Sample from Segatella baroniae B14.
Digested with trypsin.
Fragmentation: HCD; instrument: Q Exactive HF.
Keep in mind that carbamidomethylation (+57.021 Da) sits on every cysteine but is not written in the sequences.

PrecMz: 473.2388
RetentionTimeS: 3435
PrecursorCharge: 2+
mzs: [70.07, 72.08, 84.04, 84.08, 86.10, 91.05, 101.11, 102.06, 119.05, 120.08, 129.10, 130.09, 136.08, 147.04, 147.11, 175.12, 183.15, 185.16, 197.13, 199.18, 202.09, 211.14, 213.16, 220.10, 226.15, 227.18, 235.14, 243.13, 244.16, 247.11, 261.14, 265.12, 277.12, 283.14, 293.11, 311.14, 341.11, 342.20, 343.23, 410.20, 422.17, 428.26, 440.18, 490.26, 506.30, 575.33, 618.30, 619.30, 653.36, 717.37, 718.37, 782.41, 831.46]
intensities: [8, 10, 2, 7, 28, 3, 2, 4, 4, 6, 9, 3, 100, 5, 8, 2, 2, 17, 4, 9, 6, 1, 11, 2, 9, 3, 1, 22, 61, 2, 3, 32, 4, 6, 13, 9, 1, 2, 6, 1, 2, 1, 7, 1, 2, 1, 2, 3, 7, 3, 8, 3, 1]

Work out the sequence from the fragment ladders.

The 2+ precursor ion, m/z 473.2388, has neutral mass 944.463 Da.

We read the y series from the C-terminus, starting from water plus a proton (19.018):
y1 147.11: +128.09 = K
y2 244.16: +97.05 = P
y3 343.23: +99.07 = V
y4 506.30: +163.07 = Y
y5 653.36: +147.06 = F
y6 782.41: +129.05 = E
MH+ exceeds the last y ion by 163.06, corresponding to Y

Here is the b series, read from the N-terminus and starting from a proton (1.007):
b2 293.11: +292.10 = maybe E + Y; order not shown
b3 440.18: +147.07 = F

The match is the peptide YEFYVPK. Its calculated mass is 944.464 Da.

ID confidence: high, 99%
Annotated peaks:
ion	m/z
imm(Y)	136.08
y2	244.16
a2	265.12
b2	293.11
imm(V)	72.08
int(FY)	311.14
y2-H2O	226.15
y1-H2O	129.10
y1	147.11
imm(P)	70.07
y5	653.36
b3	440.18
imm(K-NH3)	84.08
imm(F)	120.08
y3	343.23
int(FY-CO)	283.14
int(EF)	277.12
int(VP)	197.13
imm(E)	102.06
y1-NH3	130.09
y6	782.41
y4	506.30
b3-H2O	422.17
imm(E-H2O)	84.04
imm(K)	101.11
int(FYV)	410.20